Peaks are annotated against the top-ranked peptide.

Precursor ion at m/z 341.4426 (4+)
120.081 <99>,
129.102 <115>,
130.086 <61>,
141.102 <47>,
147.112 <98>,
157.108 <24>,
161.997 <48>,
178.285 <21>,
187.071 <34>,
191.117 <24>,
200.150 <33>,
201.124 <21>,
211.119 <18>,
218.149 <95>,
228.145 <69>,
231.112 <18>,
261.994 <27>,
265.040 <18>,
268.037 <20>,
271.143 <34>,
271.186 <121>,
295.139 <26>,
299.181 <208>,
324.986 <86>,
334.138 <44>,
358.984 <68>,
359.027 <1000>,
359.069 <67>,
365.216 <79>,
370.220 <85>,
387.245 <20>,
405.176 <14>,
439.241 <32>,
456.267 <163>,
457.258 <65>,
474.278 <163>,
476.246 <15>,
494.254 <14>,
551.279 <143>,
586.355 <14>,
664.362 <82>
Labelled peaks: 147.11 [y1 +K] | 218.15 [y2 +A] | 365.22 [y3 +F] | 494.25 [y4 +E] | 551.28 [y5 +G] | 664.36 [y6 +L] | 228.15 [b2 +RA] | 299.18 [b3 +A] | 370.22 [b4 +A] | 129.10 [y1-18] | 130.09 [y1-17] | 201.12 [y2-17] | 476.25 [y4-18] | 211.12 [b2-17] | 439.24 [b5-18] | 200.15 [a2] | 271.19 [a3] | 334.14 [internal GEF] | 405.18 [internal GEFA] | 120.08 [imm(F)]
What it could be:
  RAAASK(gg)LGEFAK [confident, 99%]
Mass error: -0.2 ppm | Bond coverage: 9 of 11 | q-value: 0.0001 | Observed mass: 1361.741 Da

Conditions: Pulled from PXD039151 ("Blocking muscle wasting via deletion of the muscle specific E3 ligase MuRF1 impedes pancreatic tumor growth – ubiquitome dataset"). Sample organism: Mus musculus. Sample conditions: material: tibialis anterior muscle (pooled); extract: diGly (K-ε-GG) ubiquitin remnant peptide enrichment. The digest was prepared with trypsin. Mass spectrometer Orbitrap Fusion Lumos, fragmentation HCD.